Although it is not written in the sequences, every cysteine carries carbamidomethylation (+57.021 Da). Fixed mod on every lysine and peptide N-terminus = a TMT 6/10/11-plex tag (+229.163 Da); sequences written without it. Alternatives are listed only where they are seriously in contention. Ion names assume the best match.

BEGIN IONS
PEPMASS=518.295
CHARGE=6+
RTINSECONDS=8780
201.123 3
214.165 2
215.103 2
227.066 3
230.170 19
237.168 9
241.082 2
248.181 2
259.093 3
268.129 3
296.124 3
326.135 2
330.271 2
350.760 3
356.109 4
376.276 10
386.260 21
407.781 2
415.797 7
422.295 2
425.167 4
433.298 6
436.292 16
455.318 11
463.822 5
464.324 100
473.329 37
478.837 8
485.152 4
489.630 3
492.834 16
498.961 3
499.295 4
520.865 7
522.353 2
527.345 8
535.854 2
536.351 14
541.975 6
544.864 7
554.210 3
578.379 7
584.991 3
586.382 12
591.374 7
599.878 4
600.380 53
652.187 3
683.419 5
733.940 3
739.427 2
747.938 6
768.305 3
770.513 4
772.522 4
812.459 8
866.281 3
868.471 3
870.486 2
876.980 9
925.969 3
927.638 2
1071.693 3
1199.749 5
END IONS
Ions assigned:
mz,ion
376.276,y1 +K
473.329,y2 +P
237.168,y2++
415.797,y3++ +K
927.638,y4 +P
464.324,y4++
520.865,y5++ +I
578.379,y6++ +D
350.760,b2++ +LK
407.781,b3++ +N
436.292,b4++ +G
492.834,b5++ +L
1071.693,b6 +S
536.351,b6++
1199.749,b7 +Q
600.380,b7++
925.969,b12++
455.318,y2-H2O
527.345,b6-H2O++
591.374,b7-H2O++
683.419,b9-H3PO4++
747.938,b10-H3PO4++
812.459,b11-H3PO4++
876.980,b12-H3PO4++
201.123,int. LS
215.103,int. VD
241.082,int. EE-H2O
259.093,int. EE
652.187,int. PS(+79.97)EEE
230.170,whole tag
Matches:
#1 LKNGLSQPS(+79.97)EEEVDIPKPK - 0.99
Calculated mass: 3103.7342 Da; Matched intensity: 73%; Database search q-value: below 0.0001; Order taken from the database: L1-K2, P8-E12

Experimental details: Organism of origin: Mus musculus. Enzyme: trypsin. Mass spectrometer Orbitrap Fusion Lumos, fragmentation HCD.